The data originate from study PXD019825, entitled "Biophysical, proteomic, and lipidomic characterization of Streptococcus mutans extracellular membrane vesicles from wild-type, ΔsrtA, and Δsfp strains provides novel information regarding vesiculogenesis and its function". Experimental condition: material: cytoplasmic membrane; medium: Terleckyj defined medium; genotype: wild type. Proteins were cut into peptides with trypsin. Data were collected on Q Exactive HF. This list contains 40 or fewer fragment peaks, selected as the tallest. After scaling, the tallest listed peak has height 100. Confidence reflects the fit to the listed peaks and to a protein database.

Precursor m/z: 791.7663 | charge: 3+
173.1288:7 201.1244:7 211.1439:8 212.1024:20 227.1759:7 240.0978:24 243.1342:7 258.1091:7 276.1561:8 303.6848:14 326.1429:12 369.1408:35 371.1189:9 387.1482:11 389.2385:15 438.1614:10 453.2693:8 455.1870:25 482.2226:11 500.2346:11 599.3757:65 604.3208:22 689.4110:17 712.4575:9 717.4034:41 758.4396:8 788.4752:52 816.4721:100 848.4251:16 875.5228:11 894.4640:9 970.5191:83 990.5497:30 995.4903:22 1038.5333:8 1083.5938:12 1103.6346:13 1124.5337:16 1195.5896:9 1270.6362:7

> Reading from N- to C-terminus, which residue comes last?
K, lysine.

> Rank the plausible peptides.
1) RQATFIVPNNEIDYIPILEK	99%

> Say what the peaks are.
276.1561 = y2, 326.1429 = int. PNN, 389.2385 = y3, 453.2693 = int. PILE, 455.1870 = int. PNNE, 599.3757 = y5, 604.3208 = b5, 689.4110 = a6, 712.4575 = y6, 717.4034 = b6, 788.4752 = a7, 816.4721 = b7, 875.5228 = y7, 990.5497 = y8, 1103.6346 = y9
Probable co-eluting peptide: EQELIPDALENLAK/2 at m/z 791.92, with 258.1091 = b2, 387.1482 = b3, 500.2346 = b4, 758.4396 = y7, 970.5191 = y9